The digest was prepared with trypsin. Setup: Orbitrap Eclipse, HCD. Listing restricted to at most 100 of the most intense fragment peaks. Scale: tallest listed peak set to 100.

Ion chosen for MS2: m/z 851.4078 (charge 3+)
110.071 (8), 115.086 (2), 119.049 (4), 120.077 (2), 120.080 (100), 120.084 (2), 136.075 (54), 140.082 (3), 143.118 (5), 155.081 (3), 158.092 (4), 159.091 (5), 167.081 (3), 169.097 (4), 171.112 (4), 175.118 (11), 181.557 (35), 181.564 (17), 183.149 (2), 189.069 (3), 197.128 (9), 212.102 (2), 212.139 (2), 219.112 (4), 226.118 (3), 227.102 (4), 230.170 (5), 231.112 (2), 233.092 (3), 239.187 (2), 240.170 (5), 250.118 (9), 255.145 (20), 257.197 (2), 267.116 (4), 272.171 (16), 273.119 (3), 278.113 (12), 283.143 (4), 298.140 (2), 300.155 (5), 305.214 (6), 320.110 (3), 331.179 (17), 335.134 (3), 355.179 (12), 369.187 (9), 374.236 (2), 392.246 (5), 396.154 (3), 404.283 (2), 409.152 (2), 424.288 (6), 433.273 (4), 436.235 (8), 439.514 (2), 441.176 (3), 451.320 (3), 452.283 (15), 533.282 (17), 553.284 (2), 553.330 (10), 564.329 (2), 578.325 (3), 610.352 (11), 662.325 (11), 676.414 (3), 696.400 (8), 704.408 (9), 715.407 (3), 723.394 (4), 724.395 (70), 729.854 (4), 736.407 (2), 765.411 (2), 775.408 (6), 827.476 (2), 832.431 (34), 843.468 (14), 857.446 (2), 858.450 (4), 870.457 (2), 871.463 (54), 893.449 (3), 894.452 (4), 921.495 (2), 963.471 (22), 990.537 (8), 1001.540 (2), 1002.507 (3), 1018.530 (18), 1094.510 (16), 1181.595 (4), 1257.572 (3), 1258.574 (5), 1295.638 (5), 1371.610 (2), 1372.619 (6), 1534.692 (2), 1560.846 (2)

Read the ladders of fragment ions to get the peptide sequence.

The precursor m/z of 851.4078 at charge 3+ translates to a neutral mass of 2551.202 Da.

Reading the y ions from the C-terminus, with water plus a proton (19.018) as the start:
y1 175.118: +156.100 = R
y2 272.171: +97.053 = P
y4 533.282: +261.111 = a gap consistent with F + N
y5 662.325: +129.043 = E
y6 775.408: +113.083 = L/I
y7 832.431: +57.023 = G
y8 963.471: +131.040 = M
y9 1094.510: +131.039 = M
y10 1257.572: +163.062 = Y
y11 1371.610: +114.038 = N
y12 1534.692: +163.082 = Y
Interval from the last y ion to the full peptide (MH+): 1017.52 = unidentified residues

b fragments, read from the N-terminus, starting with one proton (1.007):
b1 452.283: +451.276 = F with the terminal +304.21
b2 553.330: +101.047 = T
b3 610.352: +57.022 = G
b4 724.395: +114.043 = N
b5 871.463: +147.068 = F
b6 1018.530: +147.067 = F
b7 1181.595: +163.065 = Y
b8 1295.638: +114.043 = N

Partial sequence: (tmtpro)-FTGNFFYNYMMGLE[gap 261.111]PR. I and L are not distinguished.

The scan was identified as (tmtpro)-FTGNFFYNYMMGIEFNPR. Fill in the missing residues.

Gap 261.111 -> FN (261.111)
The peptide's calculated mass is 2551.199 Da.

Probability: 0.99
Explained peaks: 175.118 y1 +R, 272.171 y2 +P, 533.282 y4 +FN, 662.325 y5 +E, 775.408 y6 +I, 832.431 y7 +G, 963.471 y8 +M, 1094.510 y9 +M, 1257.572 y10 +Y, 1371.610 y11 +N, 1534.692 y12 +Y, 452.283 b1 +(tmtpro)-F, 553.330 b2 +T, 610.352 b3 +G, 724.395 b4 +N, 871.463 b5 +F, 1018.530 b6 +F, 1181.595 b7 +Y, 1295.638 b8 +N, 158.092 y1-NH3, 255.145 y2-NH3, 369.187 y3-NH3, 424.288 a1, 696.400 a4, 843.468 a5, 990.537 a6, 143.118 int. GI-CO, 171.112 int. GI, 189.069 int. MG, 212.102 int. NP, 250.118 int. YN-CO, 273.119 int. TGN, 278.113 int. YN, 300.155 int. GIE, 320.110 int. MMG, 409.152 int. NYM, 441.176 int. YNY, 120.080 immonium F, 136.075 immonium Y, 305.214 tag ion, 1258.574 y10 M+1